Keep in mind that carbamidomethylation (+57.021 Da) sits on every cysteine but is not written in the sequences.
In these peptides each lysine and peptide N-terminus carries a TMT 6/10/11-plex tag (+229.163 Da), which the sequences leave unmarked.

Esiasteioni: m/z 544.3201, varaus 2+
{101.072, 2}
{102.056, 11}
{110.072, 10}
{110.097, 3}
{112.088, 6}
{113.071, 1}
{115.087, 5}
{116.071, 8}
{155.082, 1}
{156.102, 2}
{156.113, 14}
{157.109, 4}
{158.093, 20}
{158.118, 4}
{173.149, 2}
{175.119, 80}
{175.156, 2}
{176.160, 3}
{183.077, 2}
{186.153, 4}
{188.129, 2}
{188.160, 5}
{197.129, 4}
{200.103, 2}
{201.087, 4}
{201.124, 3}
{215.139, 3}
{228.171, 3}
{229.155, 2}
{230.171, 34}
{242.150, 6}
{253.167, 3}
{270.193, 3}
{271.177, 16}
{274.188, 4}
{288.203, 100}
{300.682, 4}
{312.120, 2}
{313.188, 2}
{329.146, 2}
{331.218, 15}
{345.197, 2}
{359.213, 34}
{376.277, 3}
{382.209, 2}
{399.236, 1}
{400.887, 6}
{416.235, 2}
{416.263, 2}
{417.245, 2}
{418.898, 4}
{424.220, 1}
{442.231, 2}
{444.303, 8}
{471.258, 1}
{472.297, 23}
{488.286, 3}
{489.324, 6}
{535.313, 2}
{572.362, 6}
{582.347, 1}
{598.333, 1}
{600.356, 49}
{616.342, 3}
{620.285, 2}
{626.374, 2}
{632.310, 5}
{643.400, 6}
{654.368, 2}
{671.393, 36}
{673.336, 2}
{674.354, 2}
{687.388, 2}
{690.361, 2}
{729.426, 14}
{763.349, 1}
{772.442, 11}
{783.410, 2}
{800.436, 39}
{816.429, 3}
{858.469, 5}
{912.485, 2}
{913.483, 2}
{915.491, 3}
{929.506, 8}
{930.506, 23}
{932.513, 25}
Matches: {"ELQAEIR": 0.50, "ELQAELR": 0.50}
The sequence fits with Ile and with Leu.
Measured neutral mass: 1086.626 Da
Peaks accounted for (top candidate): [(175.12, "y1"), (288.20, "y2"), (417.25, "y3"), (488.29, "y4"), (616.34, "y5"), (729.43, "y6"), (359.21, "b1"), (472.30, "b2"), (600.36, "b3"), (671.39, "b4"), (800.44, "b5"), (157.11, "y1-H2O"), (158.09, "y1-NH3"), (270.19, "y2-H2O"), (271.18, "y2-NH3"), (399.24, "y3-H2O"), (471.26, "y4-NH3"), (598.33, "y5-H2O"), (582.35, "b3-H2O"), (654.37, "b4-NH3"), (783.41, "b5-NH3"), (331.22, "a1"), (444.30, "a2"), (572.36, "a3"), (643.40, "a4"), (772.44, "a5"), (535.31, "prec-H2O++"), (183.08, "internal AE-H2O"), (200.10, "internal QA"), (201.09, "internal AE"), (242.15, "internal LQ"), (313.19, "internal LQA"), (329.15, "internal QAE"), (442.23, "internal LQAE"), (101.07, "imm Q"), (102.06, "imm E"), (112.09, "imm R-NH3"), (230.17, "tag ion")]

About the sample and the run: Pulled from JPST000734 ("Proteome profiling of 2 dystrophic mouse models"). Taxon: Mus musculus. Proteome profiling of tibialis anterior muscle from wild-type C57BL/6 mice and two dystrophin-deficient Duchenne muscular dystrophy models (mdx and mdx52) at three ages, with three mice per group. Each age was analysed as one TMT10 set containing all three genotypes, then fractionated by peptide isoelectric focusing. Sample conditions: strain: C57BL/6 background; material: tibialis anterior muscle; health: mixed: healthy and Duchenne muscular dystrophy models; multiplexed genotypes: wild type, mdx, mdx52 (3 mice each); fraction: IEF fraction 42. The protease used was trypsin. Instrument: Q Exactive (fragmentation by HCD).